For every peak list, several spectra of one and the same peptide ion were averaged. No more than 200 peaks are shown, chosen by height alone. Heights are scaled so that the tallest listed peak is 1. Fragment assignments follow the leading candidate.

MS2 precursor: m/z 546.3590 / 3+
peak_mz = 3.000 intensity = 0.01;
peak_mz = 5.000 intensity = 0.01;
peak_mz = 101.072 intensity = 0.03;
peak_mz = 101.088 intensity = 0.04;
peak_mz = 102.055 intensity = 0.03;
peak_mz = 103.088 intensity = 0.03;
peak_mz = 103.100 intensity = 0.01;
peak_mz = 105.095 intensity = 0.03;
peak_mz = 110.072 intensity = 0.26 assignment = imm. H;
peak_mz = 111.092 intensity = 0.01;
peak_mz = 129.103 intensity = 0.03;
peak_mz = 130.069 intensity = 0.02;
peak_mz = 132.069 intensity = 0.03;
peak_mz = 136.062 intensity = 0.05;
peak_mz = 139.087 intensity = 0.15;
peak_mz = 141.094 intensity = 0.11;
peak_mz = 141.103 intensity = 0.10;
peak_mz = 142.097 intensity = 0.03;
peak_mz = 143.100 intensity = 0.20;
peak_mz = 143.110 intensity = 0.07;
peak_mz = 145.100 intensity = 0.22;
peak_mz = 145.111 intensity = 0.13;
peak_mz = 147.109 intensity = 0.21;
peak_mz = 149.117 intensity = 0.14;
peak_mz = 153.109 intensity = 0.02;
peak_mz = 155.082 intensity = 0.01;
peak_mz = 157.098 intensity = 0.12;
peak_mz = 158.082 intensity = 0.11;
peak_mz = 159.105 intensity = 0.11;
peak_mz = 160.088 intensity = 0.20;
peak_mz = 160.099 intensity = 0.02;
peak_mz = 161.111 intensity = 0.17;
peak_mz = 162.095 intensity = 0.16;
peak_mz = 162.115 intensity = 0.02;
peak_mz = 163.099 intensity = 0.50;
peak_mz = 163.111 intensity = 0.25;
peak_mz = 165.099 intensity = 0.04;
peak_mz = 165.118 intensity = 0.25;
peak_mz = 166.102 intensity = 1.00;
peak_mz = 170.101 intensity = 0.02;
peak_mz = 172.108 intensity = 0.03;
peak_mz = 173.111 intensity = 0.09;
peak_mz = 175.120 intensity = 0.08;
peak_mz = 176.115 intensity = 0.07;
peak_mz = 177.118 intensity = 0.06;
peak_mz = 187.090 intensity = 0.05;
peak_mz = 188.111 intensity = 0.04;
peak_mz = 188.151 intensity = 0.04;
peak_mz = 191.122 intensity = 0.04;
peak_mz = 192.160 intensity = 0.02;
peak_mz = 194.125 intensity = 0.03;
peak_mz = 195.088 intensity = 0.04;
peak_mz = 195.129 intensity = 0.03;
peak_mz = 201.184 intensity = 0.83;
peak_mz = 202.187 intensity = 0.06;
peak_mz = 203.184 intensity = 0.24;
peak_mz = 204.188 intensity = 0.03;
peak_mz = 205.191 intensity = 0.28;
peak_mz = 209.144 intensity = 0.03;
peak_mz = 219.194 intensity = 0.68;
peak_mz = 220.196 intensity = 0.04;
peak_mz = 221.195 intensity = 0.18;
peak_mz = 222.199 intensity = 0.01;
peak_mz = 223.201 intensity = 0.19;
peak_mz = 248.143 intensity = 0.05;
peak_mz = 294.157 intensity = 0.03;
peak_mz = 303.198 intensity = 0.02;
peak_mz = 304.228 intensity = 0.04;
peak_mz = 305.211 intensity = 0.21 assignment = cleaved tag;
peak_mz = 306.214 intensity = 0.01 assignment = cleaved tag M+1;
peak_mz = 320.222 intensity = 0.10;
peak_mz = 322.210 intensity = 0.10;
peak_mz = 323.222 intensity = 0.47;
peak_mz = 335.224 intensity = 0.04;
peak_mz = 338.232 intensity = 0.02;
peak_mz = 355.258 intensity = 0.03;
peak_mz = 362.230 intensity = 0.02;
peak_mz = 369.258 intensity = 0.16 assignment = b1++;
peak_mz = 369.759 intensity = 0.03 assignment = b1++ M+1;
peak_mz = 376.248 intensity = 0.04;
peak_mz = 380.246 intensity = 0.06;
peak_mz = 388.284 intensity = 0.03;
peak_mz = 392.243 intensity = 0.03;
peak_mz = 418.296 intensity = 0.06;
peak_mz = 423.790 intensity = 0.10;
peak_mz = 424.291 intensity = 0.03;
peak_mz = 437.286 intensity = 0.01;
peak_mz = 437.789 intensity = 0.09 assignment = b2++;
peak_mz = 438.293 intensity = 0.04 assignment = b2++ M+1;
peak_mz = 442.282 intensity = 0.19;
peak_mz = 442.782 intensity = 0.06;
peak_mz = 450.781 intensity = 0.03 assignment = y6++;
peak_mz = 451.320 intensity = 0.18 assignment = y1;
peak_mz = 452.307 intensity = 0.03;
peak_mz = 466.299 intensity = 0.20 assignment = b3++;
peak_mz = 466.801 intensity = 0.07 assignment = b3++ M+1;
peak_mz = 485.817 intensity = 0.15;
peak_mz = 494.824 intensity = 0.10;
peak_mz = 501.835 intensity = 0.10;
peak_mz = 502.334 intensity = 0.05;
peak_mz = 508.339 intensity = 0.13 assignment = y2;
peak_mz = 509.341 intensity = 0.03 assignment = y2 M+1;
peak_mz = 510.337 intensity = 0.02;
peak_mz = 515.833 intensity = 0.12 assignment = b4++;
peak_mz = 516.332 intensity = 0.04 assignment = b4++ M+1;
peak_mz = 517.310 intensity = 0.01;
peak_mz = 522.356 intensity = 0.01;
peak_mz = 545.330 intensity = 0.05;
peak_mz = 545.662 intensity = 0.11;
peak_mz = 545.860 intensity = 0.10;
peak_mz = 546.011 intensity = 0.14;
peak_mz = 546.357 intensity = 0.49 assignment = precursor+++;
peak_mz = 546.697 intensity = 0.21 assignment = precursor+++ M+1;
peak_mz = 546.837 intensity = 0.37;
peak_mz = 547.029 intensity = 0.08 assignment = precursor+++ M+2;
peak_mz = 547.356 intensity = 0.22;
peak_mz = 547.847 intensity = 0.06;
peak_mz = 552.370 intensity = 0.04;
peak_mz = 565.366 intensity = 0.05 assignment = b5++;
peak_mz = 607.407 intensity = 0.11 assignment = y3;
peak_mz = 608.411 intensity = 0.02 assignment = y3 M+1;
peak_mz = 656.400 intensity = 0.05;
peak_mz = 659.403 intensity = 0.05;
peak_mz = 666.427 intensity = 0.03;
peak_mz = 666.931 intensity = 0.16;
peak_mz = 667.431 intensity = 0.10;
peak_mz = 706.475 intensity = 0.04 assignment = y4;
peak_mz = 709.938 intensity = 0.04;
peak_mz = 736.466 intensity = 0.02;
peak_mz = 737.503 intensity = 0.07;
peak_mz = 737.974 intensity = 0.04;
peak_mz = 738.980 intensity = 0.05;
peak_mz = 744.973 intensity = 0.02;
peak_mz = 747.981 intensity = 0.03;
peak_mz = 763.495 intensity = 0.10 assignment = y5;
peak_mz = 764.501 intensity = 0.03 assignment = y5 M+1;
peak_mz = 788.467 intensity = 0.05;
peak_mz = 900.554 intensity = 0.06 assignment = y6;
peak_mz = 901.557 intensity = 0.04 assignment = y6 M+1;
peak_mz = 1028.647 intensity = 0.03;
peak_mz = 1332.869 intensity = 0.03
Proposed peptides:
#1 (itraq8)-K(itraq8)HGVVGK(itraq8) | very high, 99%
PTMs: an iTRAQ 8-plex tag on the N-terminus, an iTRAQ 8-plex tag on K1 and an iTRAQ 8-plex tag on K7; Share of listed intensity explained: 19%; Bonds covered: 6 of 6; Protein: Aconitate hydratase A (acnA, P25516); Order not shown by the fragments: none

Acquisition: The material is from Escherichia coli. Fragmented by HCD.